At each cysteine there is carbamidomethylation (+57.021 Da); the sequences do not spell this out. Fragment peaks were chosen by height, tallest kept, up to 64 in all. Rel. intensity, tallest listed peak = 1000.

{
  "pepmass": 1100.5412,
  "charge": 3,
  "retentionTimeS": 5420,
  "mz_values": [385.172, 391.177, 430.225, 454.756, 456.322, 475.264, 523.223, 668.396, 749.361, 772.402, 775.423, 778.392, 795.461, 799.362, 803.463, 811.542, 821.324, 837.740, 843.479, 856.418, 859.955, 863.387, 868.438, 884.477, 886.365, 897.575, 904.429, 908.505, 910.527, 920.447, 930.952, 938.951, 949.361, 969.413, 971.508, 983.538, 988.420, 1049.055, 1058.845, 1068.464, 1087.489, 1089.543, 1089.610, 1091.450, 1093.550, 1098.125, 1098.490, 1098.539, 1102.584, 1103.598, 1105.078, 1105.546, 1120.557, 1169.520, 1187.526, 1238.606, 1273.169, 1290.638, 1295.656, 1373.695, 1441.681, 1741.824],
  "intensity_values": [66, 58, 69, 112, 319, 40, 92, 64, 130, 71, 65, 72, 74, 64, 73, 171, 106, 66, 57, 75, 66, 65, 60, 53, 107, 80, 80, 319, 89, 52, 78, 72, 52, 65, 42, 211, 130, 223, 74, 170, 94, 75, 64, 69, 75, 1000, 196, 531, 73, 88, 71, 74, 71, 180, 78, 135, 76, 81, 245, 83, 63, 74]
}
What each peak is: y4 at 456.322; y8 at 908.505; y8(2+) at 454.756; y11 at 1238.606; y12 at 1295.656; y14(2+) at 778.392; y18(2+) at 983.538; b4 at 523.223; b7 at 886.365; b10 at 1187.526; y10-NH3 at 1120.557; b8-H2O at 969.413; b9-H2O at 1068.464; b10-H2O at 1169.520
Best candidate: MDYLSEFTVTM[+15.9949]PILSFIGTNDPPEEPIVK
P(correct): 90%
PTMs: oxidation on M11
Molecular formula: C150H231N31O48S2
Calculated mass: 3298.6029 Da
Mass error: -0.3 ppm
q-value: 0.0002
Neutral mass: 3298.602 Da
Order not shown by the fragments: M1-L4, S5-F7, T8-T10, P12-S15, F16-I17, T19-D21, P22-E25, P26-K29

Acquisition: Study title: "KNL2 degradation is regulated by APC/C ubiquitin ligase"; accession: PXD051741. The sample is from Arabidopsis thaliana. Recorded for this sample: extract: IgG bead affinity purification, in-gel tryptic digest. The proteins had been digested by trypsin. Acquired on maXis.